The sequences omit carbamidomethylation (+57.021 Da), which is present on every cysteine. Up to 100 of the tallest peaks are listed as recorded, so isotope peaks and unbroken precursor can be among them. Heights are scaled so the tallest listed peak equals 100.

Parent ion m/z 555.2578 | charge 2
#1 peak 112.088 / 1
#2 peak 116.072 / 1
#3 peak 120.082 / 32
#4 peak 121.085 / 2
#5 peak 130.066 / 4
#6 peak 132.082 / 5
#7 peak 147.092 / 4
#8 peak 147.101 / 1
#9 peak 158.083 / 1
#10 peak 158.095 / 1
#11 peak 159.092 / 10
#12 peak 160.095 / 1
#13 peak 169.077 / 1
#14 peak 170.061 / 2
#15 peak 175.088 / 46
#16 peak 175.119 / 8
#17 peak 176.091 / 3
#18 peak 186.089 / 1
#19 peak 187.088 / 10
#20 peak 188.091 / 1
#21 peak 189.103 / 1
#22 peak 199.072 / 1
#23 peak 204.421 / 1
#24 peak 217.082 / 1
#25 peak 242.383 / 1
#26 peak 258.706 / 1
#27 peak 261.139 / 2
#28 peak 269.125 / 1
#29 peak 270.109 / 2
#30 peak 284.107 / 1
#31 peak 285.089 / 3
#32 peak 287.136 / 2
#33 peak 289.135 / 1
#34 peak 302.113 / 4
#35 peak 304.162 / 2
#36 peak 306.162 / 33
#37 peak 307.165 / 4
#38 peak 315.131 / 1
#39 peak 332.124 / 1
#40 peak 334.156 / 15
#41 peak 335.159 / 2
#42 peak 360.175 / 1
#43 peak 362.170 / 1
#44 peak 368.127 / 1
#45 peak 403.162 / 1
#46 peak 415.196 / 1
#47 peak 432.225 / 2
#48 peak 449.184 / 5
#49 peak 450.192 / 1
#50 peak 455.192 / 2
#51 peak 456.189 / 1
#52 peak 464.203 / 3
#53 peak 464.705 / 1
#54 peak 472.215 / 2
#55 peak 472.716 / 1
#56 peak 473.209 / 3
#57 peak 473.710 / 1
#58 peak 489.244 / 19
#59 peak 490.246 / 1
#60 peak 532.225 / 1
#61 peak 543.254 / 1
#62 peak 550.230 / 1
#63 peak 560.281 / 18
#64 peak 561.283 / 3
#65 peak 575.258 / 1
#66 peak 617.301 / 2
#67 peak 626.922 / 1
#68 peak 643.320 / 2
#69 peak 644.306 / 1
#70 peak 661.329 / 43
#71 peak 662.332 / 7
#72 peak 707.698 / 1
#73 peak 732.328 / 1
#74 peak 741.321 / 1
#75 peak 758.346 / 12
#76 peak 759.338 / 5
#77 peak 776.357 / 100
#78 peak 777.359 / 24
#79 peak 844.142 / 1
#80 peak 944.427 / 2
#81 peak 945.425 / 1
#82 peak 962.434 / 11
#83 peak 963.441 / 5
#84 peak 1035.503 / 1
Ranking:
- FWDTAGQER [99%]
Modifications: none
Molecular formula: C49H68N14O16
Precursor mass error: +6.6 ppm
Peak assignments: 112.088 (immonium R-NH3); 120.082 (immonium F); 121.085 (immonium F+i); 158.095 (y1-NH3); 159.092 (immonium W); 160.095 (immonium W+i); 175.119 (y1); 186.089 (internal-GQ); 199.072 (internal-DT-H2O); 217.082 (internal-DT); 287.136 (y2-NH3); 302.113 (internal-WD); 304.162 (y2); 306.162 (a2); 307.165 (a2+i); 315.131 (internal-GQE); 334.156 (b2); 335.159 (b2+i); 403.162 (internal-WDT); 415.196 (y3-NH3); 432.225 (y3); 449.184 (b3); 450.192 (b3+i); 472.215 (y4-NH3); 473.209 (y8-NH3^2); 473.710 (y8-NH3^2+i); 489.244 (y4); 490.246 (y4+i); 532.225 (b4-H2O); 543.254 (y5-NH3); 550.230 (b4); 560.281 (y5); 561.283 (y5+i); 643.320 (y6-H2O); 644.306 (y6-NH3); 661.329 (y6); 662.332 (y6+i); 758.346 (y7-H2O); 776.357 (y7); 777.359 (y7+i); 944.427 (y8-H2O); 945.425 (y8-H2O+i); 962.434 (y8); 963.441 (y8+i)

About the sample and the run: The sample was sourced from Homo sapiens. MS/MS fragmentation: HCD.